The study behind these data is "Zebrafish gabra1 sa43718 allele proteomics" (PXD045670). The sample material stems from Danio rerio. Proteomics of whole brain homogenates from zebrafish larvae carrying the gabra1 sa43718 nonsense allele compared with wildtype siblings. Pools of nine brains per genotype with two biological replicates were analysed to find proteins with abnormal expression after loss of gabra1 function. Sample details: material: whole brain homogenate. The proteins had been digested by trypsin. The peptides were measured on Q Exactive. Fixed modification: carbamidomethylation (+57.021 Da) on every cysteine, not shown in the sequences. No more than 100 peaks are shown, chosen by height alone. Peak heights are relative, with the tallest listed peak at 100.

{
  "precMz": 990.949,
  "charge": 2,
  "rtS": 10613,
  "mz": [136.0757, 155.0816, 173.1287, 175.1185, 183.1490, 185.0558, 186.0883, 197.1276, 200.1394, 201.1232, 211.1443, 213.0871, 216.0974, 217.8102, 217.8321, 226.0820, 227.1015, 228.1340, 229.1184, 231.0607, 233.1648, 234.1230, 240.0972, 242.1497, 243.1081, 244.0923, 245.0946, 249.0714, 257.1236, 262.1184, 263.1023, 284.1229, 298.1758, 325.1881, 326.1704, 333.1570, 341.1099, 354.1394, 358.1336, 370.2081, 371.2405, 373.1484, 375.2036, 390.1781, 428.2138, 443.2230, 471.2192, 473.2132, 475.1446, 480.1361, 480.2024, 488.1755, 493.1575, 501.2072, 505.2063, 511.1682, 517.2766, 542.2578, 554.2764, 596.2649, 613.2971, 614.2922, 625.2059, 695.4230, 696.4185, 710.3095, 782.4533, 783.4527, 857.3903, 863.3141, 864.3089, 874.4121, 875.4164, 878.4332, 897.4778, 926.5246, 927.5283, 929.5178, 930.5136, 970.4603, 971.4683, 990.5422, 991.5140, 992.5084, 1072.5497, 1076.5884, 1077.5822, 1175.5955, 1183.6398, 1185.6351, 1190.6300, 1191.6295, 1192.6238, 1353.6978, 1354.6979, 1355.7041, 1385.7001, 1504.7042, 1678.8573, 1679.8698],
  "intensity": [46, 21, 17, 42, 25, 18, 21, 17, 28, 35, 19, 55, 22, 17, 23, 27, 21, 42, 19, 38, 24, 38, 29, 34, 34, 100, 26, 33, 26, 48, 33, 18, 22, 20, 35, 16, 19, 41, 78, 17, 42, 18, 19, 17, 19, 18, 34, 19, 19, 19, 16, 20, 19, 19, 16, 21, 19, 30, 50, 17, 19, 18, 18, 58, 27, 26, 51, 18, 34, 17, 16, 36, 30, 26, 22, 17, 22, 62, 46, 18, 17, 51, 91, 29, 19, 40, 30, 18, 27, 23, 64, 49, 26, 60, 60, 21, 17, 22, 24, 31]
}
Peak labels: y2 = 249.07; y4 = 511.17; y5 = 625.21; b2 = 244.09; b3 = 358.13; b4 = 471.22; b5 = 542.26; b6 = 613.30; b8 = 874.41; y2-H2O = 231.06; y4-H2O = 493.16; y7-H2O = 863.31; b2-H2O = 226.08; b3-NH3 = 341.11; b6-NH3 = 596.26; b7-NH3 = 710.31; b8-NH3 = 857.39; b9-NH3 = 970.46; a2 = 216.10; a4 = 443.22; internal AAN = 257.12; internal ANF = 333.16; internal LQQ = 370.21; internal NFL = 375.20; internal QNF = 390.18; internal ENLA = 428.21; internal QNFD = 505.21; b2+i = 245.09; b8+i = 875.42; b9-NH3+i = 971.47
ID: NENLAANFLLQQNFDDD
How sure: 0.99
Mods: none
Chemical formula: C85H125N23O32
Theoretical neutral mass: 1979.8861 Da
Bond coverage: 9 of 16
From protein: UV excision repair protein RAD23 (rad23b, A0A2R8PYT0)
Taxon: Danio rerio
Observed mass: 1979.883 Da
Residues whose order the peaks leave open: N1-E2, N7-F8, L9-Q12, F14-D15
Probable second peptide in the scan: ATEPDIYNFFSPLNPVR (2+), giving y1 = 175.12; y3 = 371.24; y6 = 695.42; y7 = 782.45; y8 = 929.52; y9 = 1076.59; y10 = 1190.63; y11 = 1353.70; y14 = 1678.86